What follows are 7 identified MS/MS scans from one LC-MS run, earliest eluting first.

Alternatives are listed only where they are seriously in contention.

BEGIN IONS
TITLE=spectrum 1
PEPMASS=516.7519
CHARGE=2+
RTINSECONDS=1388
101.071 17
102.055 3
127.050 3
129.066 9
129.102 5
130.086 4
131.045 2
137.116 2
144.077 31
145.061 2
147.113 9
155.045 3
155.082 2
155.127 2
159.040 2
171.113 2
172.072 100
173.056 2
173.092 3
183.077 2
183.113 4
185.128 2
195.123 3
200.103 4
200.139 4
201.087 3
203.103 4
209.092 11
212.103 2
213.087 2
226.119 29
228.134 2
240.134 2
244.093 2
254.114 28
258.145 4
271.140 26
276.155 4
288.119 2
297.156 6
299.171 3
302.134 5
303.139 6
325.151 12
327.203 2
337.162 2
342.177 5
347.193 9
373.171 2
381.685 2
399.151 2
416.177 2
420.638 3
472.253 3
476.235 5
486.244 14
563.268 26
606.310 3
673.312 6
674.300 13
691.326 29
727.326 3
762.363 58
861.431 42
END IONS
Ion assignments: 147.113: y1 +K, 276.155: y2 +E, 347.193: y3 +A, 476.235: y4 +E, 563.268: y5 +S, 691.326: y6 +Q, 762.363: y7 +A, 381.685: y7++, 861.431: y8 +V, 172.072: b1 +(carb)-Q, 271.140: b2 +V, 342.177: b3 +A, 129.102: y1-H2O, 130.086: y1-NH3, 258.145: y2-H2O, 673.312: y6-H2O, 674.300: y6-NH3, 337.162: y6-H2O++, 373.171: y7-NH3++, 254.114: b2-NH3, 325.151: b3-NH3, 144.077: a1, 171.113: internal VA, 173.092: internal EA-CO, 183.077: internal EA-H2O, 200.103: internal AQ, 201.087: internal EA, 288.119: internal SEA, 299.171: internal VAQ, 416.177: internal AQSE, 101.071: imm Q, 102.055: imm E
Likeliest peptide: (carb)-QVAQSEAEK
Match confidence: 99%
Chemical formula: C41H69N13O18; Protein match: Zinc finger CCCH domain-containing protein 15 (ZC3H15, Q8WU90); Residues: 59-67

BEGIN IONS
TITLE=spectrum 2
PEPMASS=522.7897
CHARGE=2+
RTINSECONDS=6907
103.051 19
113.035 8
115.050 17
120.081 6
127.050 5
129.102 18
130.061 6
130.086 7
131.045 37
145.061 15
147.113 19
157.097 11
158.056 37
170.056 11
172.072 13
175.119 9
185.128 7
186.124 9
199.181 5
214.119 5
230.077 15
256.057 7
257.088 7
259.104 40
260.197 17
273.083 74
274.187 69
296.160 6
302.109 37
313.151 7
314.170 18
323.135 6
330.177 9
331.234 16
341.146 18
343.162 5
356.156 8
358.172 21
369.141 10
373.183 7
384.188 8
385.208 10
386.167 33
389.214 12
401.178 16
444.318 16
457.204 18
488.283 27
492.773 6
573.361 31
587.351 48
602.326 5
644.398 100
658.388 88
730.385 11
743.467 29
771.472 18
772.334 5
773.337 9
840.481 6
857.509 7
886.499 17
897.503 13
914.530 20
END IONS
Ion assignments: 147.113: y1 +K, 260.197: y2 +L, 331.234: y3 +A, 444.318: y4 +L, 573.361: y5 +E, 644.398: y6 +A, 743.467: y7 +V, 857.509: y8 +N, 914.530: y9 +G, 131.045: b1 +(carb)-S, 302.109: b3 +GN, 401.178: b4 +V, 129.102: y1-H2O, 130.086: y1-NH3, 840.481: y8-NH3, 897.503: y9-NH3, 170.056: b2-H2O, 103.051: a1, 373.183: a4, 296.160: internal AEL-H2O, 314.170: internal AEL, 385.208: internal AELA
Likeliest peptide: (carb)-SGNVAELALK
Match confidence: 99%
Chemical formula: C44H77N13O16; Protein match: Nuclear autoantigenic sperm protein (NASP, P49321); Residues: 662-671

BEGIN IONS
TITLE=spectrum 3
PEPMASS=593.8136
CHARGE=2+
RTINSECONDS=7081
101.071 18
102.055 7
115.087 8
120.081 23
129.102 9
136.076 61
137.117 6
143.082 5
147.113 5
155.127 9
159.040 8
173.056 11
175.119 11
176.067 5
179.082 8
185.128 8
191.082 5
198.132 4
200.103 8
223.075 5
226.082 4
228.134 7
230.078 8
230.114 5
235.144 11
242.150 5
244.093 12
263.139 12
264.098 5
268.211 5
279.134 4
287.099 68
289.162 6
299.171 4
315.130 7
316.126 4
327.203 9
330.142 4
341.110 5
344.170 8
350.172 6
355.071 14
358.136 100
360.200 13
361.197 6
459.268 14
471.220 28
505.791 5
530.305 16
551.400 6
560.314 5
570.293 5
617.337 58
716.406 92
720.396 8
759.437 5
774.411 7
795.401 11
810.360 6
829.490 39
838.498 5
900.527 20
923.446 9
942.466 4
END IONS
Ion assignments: 175.119: y1 +R, 289.162: y2 +N, 360.200: y3 +A, 459.268: y4 +V, 530.305: y5 +A, 617.337: y6 +S, 716.406: y7 +V, 829.490: y8 +I, 900.527: y9 +A, 159.040: b1 +(carb)-D, 287.099: b2 +Q, 358.136: b3 +A, 471.220: b4 +I, 570.293: b5 +V, 505.791: y10-H2O++, 341.110: b3-NH3, 330.142: a3, 185.128: internal AI, 200.103: internal QA, 242.150: internal AVA, 101.071: imm Q
Likeliest peptide: (carb)-DQAIVSAVANR
Match confidence: 99%
Chemical formula: C48H83N17O18; Protein match: DNA-directed RNA polymerase III subunit RPC3 (POLR3C, Q9BUI4); Residues: 248-258

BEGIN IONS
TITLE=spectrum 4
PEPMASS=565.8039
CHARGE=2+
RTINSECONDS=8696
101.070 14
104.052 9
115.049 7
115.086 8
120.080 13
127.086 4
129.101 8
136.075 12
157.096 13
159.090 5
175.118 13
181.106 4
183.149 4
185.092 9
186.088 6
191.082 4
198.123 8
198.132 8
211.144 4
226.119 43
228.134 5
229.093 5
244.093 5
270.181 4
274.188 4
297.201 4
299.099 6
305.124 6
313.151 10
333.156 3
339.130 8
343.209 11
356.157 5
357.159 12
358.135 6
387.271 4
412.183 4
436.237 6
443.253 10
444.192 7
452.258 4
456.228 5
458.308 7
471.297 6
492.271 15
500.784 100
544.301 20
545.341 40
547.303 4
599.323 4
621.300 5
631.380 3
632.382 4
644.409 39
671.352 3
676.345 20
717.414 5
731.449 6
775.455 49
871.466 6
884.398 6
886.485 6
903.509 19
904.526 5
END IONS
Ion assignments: 175.118: y1 +R, 274.188: y2 +V, 387.271: y3 +I, 458.308: y4 +A, 545.341: y5 +S, 644.409: y6 +V, 775.455: y7 +M, 903.509: y8 +Q, 452.258: y8++, 500.784: y9++ +P, 356.157: b3 +(carb)-SPQ, 886.485: y8-NH3, 443.253: y8-H2O++, 492.271: y9-NH3++, 339.130: b3-NH3, 198.123: internal PQ-CO, 226.119: internal PQ, 357.159: internal PQM, 456.228: internal PQMV, 101.070: imm Q, 104.052: imm M
Likeliest peptide: (carb)-SPQMVSAIVR
Match confidence: 99%
Chemical formula: C47H83N15O15S; Protein match: Catenin beta-1 (CTNNB1, P35222); Residues: 191-200

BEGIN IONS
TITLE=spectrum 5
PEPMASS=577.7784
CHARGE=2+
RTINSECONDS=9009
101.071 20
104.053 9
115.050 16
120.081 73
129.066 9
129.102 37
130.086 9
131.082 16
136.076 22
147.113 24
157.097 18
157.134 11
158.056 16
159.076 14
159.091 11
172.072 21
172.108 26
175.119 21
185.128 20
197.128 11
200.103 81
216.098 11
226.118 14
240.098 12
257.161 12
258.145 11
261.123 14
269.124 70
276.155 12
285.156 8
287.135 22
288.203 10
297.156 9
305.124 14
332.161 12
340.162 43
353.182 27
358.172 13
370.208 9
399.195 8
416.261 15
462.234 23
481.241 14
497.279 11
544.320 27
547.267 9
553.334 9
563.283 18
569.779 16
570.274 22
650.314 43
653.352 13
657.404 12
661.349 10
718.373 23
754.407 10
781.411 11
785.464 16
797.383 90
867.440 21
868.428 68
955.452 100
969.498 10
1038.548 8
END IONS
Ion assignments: 147.113: y1 +K, 276.155: y2 +E, 462.234: y3 +W, 563.283: y4 +T, 650.314: y5 +S, 797.383: y6 +F, 399.195: y6++, 868.428: y7 +A, 955.452: y8 +S, 200.103: b2 +(carb)-GV, 287.135: b3 +S, 358.172: b4 +A, 129.102: y1-H2O, 130.086: y1-NH3, 258.145: y2-H2O, 269.124: b3-H2O, 340.162: b4-H2O, 172.108: a2, 131.082: internal SA-CO, 159.076: internal SA, 120.081: imm F, 159.091: imm W
Likeliest peptide: (carb)-GVSAFSTWEK
Match confidence: 99%
Chemical formula: C52H75N13O17

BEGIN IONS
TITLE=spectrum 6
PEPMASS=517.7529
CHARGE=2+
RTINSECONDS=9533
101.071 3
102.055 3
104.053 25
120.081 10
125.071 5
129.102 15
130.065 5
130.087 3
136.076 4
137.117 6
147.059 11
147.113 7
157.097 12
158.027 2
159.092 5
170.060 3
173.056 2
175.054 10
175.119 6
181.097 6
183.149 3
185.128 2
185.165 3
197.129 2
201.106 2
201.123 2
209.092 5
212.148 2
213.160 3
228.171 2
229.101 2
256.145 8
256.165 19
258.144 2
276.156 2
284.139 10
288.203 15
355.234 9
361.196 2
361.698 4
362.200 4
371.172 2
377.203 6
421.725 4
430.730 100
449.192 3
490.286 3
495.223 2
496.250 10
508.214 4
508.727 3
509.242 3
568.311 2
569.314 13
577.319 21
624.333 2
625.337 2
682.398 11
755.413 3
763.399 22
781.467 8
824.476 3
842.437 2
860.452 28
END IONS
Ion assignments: 147.113: y1 +K, 276.156: y2 +E, 377.203: y3 +T, 490.286: y4 +I, 577.319: y5 +S, 763.399: y6 +W, 860.452: y7 +P, 430.730: y7++, 175.054: b1 +(carb)-M, 129.102: y1-H2O, 130.087: y1-NH3, 258.144: y2-H2O, 842.437: y7-H2O, 421.725: y7-H2O++, 147.059: a1, 509.242: precursor-NH3++, 201.123: internal SI, 256.145: internal PW-CO, 284.139: internal PW, 371.172: internal PWS, 102.055: imm E, 104.053: imm M, 159.092: imm W
Likeliest peptide: (carb)-MPWSITEK
Match confidence: 99%
Chemical formula: C46H71N11O14S; Protein match: Exosome complex exonuclease RRP44 (DIS3, Q9Y2L1); Residues: 455-462

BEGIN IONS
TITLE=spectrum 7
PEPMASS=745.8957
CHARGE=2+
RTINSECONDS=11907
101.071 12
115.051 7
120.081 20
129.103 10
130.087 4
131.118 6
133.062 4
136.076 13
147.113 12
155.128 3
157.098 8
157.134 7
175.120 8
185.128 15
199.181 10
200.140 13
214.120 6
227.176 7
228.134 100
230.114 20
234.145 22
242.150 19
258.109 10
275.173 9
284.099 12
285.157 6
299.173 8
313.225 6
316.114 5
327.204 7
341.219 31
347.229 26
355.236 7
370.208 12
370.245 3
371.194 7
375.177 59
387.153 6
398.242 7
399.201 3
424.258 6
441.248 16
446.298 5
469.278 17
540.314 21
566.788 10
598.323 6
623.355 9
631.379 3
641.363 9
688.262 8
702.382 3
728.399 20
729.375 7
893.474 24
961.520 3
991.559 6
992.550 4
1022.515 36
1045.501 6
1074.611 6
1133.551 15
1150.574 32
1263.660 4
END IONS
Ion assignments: 147.113: y1 +K, 234.145: y2 +S, 347.229: y3 +L, 446.298: y4 +V, 631.379: y6 +NA, 893.474: y8 +FD, 1022.515: y9 +E, 1150.574: y10 +Q, 1263.660: y11 +L, 115.051: b1 +(carb)-A, 228.134: b2 +L, 341.219: b3 +L, 469.278: b4 +Q, 598.323: b5 +E, 1045.501: b9, 129.103: y1-H2O, 130.087: y1-NH3, 728.399: y7-H2O, 729.375: y7-NH3, 1133.551: y10-NH3, 566.788: y10-H2O++, 200.140: a2, 313.225: a3, 199.181: internal LL-CO, 227.176: internal LL, 230.114: internal QE-CO, 242.150: internal LQ, 258.109: internal QE, 285.157: internal NAV, 355.236: internal LLQ, 371.194: internal LQE, 398.242: internal NAVL, 101.071: imm Q, 120.081: imm F
Likeliest peptide: (carb)-ALLQEFDNAVLSK
Match confidence: 99%
Chemical formula: C66H107N17O22; Protein match: Kinesin-like protein KIF23 (KIF23, Q02241); Residues: 524-536

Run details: Sample: Homo sapiens. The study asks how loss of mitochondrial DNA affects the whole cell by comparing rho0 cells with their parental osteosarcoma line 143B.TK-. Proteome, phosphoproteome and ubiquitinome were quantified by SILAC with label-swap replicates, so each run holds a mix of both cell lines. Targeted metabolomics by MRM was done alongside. Sample details: material: cells; strain: 143B.TK- and its rho0 derivative (mixed); method: SILAC labelling, Q Exactive; silac mix: rho0 cells versus parental 143B.TK- cells. Proteolysis: trypsin. Fragmented by HCD.